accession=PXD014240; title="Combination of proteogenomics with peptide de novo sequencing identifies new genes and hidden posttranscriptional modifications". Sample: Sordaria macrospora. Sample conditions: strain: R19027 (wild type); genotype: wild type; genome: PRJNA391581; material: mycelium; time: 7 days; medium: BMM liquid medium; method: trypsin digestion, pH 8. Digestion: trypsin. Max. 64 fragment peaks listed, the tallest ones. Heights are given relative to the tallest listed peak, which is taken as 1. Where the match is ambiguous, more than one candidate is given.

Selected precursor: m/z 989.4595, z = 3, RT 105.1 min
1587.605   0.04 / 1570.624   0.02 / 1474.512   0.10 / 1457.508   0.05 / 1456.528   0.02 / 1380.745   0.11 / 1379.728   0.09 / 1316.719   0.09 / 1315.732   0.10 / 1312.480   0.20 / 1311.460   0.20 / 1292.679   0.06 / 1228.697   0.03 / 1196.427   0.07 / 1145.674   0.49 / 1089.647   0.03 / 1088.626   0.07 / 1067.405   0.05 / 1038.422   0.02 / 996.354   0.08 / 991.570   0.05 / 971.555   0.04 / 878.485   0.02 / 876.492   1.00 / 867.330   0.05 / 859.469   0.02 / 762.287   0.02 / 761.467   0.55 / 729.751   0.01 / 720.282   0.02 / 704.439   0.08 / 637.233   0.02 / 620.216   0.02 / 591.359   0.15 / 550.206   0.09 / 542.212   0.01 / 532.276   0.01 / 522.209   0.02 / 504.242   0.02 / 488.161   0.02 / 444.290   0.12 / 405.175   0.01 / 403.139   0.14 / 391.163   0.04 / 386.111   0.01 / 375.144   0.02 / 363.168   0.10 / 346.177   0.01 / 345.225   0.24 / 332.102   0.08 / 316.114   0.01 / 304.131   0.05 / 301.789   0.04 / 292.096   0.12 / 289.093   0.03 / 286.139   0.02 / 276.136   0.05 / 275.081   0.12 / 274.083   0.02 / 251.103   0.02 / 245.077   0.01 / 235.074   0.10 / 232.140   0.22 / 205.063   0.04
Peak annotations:
205.06 M[Oxidation]G internal
232.14 y2
235.07 SM[Oxidation] internal
245.08 ED internal
274.08 SM[Oxidation]G-H2O internal
275.08 b2
286.14 LN[Deamidated]G internal
289.09 C[Carbamidomethyl]GA internal
292.10 SM[Oxidation]G internal
304.13 M[Oxidation]GV internal
316.11 AED internal
332.10 b3
345.23 y3
375.14 a4
386.11 b4-NH3
391.16 SM[Oxidation]GV internal
403.14 b4
444.29 y4
522.21 a5
550.21 b5
591.36 y5
620.22 b6-NH3
637.23 b6
704.44 y6
720.28 b7-H2O
761.47 y7
859.47 y8-NH3
867.33 b8
876.49 y8
996.35 b9
1067.41 b10
1088.63 y10
1145.67 y11
1228.70 y12-CH4SO
1292.68 y12
1311.46 b12
1315.73 y13-CH4SO
1379.73 y13
1456.53 b13-H2O
1457.51 b13-NH3
1570.62 b14-NH3
1587.61 b14
Rank 1: NC[Carbamidomethyl]GAFSTEEAEDYLSM[Oxidation]GVLN[Deamidated]GLFVLGR
Conf.: secure, 99%
Mods: carbamidomethylation on C2, oxidation on M16 and deamidation on N20; Formula: C128H196N32O45S2; Monoisotopic mass: 2965.3474 Da; Precursor mass error: +3.1 ppm; Intensity explained: 81%; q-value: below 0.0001